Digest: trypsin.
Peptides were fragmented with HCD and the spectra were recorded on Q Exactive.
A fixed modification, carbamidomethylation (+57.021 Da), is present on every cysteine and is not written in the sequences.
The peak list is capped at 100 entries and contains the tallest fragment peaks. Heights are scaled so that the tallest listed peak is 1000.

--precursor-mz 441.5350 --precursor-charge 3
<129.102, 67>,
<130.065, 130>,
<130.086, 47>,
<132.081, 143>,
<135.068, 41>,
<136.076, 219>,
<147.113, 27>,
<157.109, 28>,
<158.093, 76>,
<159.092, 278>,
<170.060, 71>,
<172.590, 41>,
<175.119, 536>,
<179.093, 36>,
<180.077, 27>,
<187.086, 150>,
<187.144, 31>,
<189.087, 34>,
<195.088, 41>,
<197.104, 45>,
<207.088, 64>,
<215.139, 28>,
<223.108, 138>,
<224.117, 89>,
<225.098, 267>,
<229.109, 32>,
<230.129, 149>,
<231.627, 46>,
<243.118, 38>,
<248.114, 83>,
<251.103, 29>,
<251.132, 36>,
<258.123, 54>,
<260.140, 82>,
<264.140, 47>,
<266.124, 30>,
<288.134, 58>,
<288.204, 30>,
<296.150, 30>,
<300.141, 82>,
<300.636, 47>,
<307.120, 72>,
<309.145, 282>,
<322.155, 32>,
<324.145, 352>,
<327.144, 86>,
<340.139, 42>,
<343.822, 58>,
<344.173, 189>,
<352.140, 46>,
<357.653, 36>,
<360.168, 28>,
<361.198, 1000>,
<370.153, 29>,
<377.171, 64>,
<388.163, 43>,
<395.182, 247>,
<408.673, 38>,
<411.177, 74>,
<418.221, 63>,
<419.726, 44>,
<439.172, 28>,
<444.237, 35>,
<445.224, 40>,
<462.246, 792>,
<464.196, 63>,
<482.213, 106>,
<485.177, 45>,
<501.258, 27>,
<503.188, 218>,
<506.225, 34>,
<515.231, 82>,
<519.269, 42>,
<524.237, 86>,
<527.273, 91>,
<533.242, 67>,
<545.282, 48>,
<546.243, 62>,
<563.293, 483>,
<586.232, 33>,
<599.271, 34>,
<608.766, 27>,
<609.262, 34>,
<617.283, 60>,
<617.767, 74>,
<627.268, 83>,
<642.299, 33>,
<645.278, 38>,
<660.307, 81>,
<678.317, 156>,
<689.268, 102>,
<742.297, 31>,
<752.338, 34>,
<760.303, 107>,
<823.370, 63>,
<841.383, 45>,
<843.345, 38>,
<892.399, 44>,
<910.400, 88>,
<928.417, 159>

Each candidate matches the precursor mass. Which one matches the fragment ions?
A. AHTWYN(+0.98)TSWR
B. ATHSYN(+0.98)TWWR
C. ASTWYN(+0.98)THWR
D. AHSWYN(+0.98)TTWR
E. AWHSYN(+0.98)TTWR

AWHSYN(+0.98)TTWR, listed as E. b and y ion matches: 2 for A, 2 for B, 3 for C, 10 for D and 14 for E.

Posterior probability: 99%
Annotation: y2 = 361.198 | y3 = 462.246 | y1 = 175.119 | y4 = 563.293 | int(WH) = 324.145 | W immonium = 159.092 | int(HS) = 225.098 | b3 = 395.182 | Y immonium = 136.076 | int(HSYN(+0.98)) = 503.188 | y2-NH3 = 344.173 | y7 = 928.417 | y5 = 678.317 | a2 = 230.129 | int(SY-CO) = 223.108 | b6 = 760.303 | b4 = 482.213 | y7-H2O = 910.400 | y8-H2O 2+ = 524.237 | b5-H2O = 627.268 | int(TW-CO) = 260.140 | y5-H2O = 660.307 | y1-NH3 = 158.093 | y9-NH3 2+ = 617.767 | int(WHS) = 411.177 | y8 2+ = 533.242 | int(HS-H2O) = 207.088 | b3-H2O = 377.171 | y6-H2O = 823.370 | a5 = 617.283 | int(TW) = 288.134 | b2 = 258.123 | y4-H2O = 545.282 | y3 2+ = 231.627 | int(HS-CO) = 197.104 | y6 = 841.383 | int(HSY) = 388.163 | y2-NH3 2+ = 172.590 | y3-NH3 = 445.224 | b5 = 645.278 | b7-H2O = 843.345 | y3-H2O = 444.237 | b3-H2O 2+ = 189.087 | b6-H2O = 742.297 | int(WH-CO) = 296.150 | int(SY) = 251.103 | int(HSY-H2O) = 370.153 | y1-H2O = 157.109